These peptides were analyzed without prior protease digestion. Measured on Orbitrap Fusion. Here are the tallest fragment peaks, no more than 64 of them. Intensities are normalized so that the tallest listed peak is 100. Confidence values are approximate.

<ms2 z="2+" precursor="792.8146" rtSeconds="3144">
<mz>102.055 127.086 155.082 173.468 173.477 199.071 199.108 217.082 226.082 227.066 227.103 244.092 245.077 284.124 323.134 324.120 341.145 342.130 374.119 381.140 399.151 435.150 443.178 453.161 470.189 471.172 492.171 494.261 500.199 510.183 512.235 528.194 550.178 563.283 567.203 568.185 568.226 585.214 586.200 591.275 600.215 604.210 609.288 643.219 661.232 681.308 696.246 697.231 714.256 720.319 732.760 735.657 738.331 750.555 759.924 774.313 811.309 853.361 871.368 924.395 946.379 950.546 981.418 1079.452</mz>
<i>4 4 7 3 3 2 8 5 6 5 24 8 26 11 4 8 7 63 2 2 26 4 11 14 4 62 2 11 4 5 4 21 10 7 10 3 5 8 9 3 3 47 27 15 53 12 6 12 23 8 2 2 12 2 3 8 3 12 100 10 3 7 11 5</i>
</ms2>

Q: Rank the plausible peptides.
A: ENPEDEPLGPEDED, confident, 99%

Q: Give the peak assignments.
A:
604.210 → y5
661.232 → y6
774.313 → y7
871.368 → y8
244.092 → b2
341.145 → b3
470.189 → b4
585.214 → b5
714.256 → b6
811.309 → b7
924.395 → b8
981.418 → b9
245.077 → y2-H2O
586.200 → y5-H2O
643.219 → y6-H2O
853.361 → y8-H2O
226.082 → b2-H2O
227.066 → b2-NH3
323.134 → b3-H2O
324.120 → b3-NH3
453.161 → b4-NH3
567.203 → b5-H2O
568.185 → b5-NH3
696.246 → b6-H2O
697.231 → b6-NH3
102.055 → a1
127.086 → int(GP-CO)
155.082 → int(GP)
199.108 → int(PE-CO)
227.103 → int(PE)
284.124 → int(GPE)
342.130 → int(PED)
374.119 → int(EDE)
399.151 → int(GPED)
471.172 → int(PEDE)
494.261 → int(PLGPE)
568.226 → int(PEDEP)
609.288 → int(PLGPED)
681.308 → int(PEDEPL)

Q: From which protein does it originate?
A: B-lymphocyte antigen CD19 (CD19, P15391), residues 440 to 453.

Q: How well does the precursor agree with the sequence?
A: The error is +2.2 ppm relative to the theoretical m/z of 792.8128.

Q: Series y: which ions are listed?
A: y5, y6, y7 and y8.

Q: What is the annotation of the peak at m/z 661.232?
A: That's y6 at m/z 661.232, in other words the last 6 residues (GPEDED), charge 1+.